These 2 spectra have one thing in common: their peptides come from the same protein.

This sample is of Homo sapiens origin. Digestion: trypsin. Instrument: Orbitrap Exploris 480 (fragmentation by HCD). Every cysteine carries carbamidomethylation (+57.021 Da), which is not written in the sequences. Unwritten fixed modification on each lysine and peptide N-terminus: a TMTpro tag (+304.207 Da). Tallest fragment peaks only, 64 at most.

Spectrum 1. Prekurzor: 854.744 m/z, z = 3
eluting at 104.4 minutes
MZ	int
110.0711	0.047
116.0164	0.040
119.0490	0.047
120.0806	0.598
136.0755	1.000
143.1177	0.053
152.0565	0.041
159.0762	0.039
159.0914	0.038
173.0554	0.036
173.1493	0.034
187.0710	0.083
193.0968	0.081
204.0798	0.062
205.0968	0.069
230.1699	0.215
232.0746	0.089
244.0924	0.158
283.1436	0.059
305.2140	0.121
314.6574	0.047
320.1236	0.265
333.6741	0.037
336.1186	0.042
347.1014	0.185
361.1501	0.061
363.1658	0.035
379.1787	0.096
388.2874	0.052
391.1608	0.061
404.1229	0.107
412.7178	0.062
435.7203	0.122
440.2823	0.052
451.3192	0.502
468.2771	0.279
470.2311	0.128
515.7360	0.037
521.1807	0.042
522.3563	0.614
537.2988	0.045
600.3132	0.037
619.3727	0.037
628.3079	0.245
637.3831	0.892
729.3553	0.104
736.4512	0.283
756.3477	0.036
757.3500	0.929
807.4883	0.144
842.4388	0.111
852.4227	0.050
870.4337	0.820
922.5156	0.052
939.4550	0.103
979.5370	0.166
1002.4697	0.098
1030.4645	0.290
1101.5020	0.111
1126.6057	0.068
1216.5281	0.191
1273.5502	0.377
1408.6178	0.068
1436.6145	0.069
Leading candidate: YCELCADGYFGDAVDAK (confidence 0.99)
Labelled peaks:
mz,ion
451.3192,y1 +K
522.3563,y2 +A
637.3831,y3 +D
736.4512,y4 +V
807.4883,y5 +A
922.5156,y6 +D
979.5370,y7 +G
1126.6057,y8 +F
468.2771,b1 +Y
628.3079,b2 +C
757.3500,b3 +E
870.4337,b4 +L
1030.4645,b5 +C
1101.5020,b6 +A
1216.5281,b7 +D
1273.5502,b8 +G
1436.6145,b9 +Y
619.3727,y3-H2O
852.4227,b4-H2O
440.2823,a1
600.3132,a2
729.3553,a3
842.4388,a4
1002.4697,a5
1408.6178,a9
159.0762,int AD-CO
173.0554,int DG
187.0710,int AD
204.0798,int CA-CO
205.0968,int FG
232.0746,int CA
244.0924,int ADG
320.1236,int FGD
336.1186,int DGY
347.1014,int CAD
391.1608,int FGDA
404.1229,int CADG
120.0806,imm. F
136.0755,imm. Y
305.2140,whole tag

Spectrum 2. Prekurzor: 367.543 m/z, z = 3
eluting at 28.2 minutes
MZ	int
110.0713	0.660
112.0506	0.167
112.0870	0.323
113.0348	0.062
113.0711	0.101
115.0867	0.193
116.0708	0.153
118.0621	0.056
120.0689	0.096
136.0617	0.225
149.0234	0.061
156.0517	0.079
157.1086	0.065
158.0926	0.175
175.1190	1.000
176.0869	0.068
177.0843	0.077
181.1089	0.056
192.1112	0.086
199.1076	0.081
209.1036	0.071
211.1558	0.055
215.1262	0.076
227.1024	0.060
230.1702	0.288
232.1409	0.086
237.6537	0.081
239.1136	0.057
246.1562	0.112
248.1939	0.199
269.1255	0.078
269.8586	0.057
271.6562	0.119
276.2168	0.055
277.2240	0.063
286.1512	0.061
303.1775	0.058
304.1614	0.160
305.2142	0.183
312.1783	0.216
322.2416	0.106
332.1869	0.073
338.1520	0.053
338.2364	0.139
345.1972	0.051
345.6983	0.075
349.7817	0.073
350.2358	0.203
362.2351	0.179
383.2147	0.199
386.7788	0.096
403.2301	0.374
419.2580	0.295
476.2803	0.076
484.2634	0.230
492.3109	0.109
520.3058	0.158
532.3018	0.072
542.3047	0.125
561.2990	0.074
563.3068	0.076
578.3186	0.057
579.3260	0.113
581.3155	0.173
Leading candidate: GGTPTHAR (confidence 0.99)
Labelled peaks:
mz,ion
175.1190,y1 +R
246.1562,y2 +A
383.2147,y3 +H
192.1112,y3²⁺
484.2634,y4 +T
581.3155,y5 +P
362.2351,b1 +G
419.2580,b2 +G
520.3058,b3 +T
157.1086,y1-H2O
158.0926,y1-NH3
563.3068,y5-H2O
492.3109,a3
110.0713,imm. H
112.0870,imm. R-NH3
305.2142,whole tag

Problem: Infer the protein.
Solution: Laminin subunit alpha-2 (LAMA2, P24043).